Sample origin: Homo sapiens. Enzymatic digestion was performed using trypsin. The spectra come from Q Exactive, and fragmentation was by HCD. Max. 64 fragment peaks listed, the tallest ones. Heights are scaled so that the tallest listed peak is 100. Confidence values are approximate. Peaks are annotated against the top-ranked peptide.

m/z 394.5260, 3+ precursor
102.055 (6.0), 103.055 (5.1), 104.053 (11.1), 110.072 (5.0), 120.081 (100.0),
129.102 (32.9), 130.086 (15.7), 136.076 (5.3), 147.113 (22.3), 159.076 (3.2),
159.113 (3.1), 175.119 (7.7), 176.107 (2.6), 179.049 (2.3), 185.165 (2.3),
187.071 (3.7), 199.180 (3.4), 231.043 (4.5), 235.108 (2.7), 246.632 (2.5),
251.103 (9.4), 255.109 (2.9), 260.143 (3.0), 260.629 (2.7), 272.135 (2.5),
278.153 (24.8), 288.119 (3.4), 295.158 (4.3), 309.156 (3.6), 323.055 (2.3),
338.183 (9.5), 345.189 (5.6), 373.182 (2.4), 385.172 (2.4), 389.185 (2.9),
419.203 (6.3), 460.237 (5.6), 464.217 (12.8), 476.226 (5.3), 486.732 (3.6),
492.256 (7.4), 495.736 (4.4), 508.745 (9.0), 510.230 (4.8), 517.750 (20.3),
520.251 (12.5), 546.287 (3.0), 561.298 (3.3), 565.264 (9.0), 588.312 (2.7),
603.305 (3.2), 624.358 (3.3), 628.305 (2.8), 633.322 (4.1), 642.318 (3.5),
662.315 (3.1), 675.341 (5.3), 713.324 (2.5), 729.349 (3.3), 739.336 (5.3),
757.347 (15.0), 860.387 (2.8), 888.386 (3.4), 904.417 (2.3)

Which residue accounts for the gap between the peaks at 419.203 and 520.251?
Gap: 101.048 | Match: threonine (T) | Residue mass: 101.048

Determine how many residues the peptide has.
Residue count: 10.

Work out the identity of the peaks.
147.113 is y1, 278.153 is y2, 464.217 is y4, 565.264 is y5, 662.315 is y6, 460.237 is y8++, 517.750 is y9++, 419.203 is b3, 520.251 is b4, 260.629 is b4++, 309.156 is b5++, 904.417 is b8, 129.102 is y1-H2O, 130.086 is y1-NH3, 260.143 is y2-H2O, 389.185 is y3-H2O, 373.182 is y7-H2O++, 508.745 is y9-H2O++, 235.108 is a2, 492.256 is a4, 159.076 is int TG, 187.071 is int GE, 272.135 is int DR, 288.119 is int TGE, 385.172 is int PTGE, 102.055 is E immonium, 104.053 is M immonium, 120.081 is F immonium

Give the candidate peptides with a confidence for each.
FDRTPTGEMK (near certain)

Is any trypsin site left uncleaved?
Count: 1. Location: after R3.

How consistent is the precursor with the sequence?
Using the theoretical m/z of 394.5255, one obtains an error of +1.3 ppm.

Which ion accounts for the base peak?
m/z 120.081 corresponds to F immonium, i.e. the immonium ion of phenylalanine.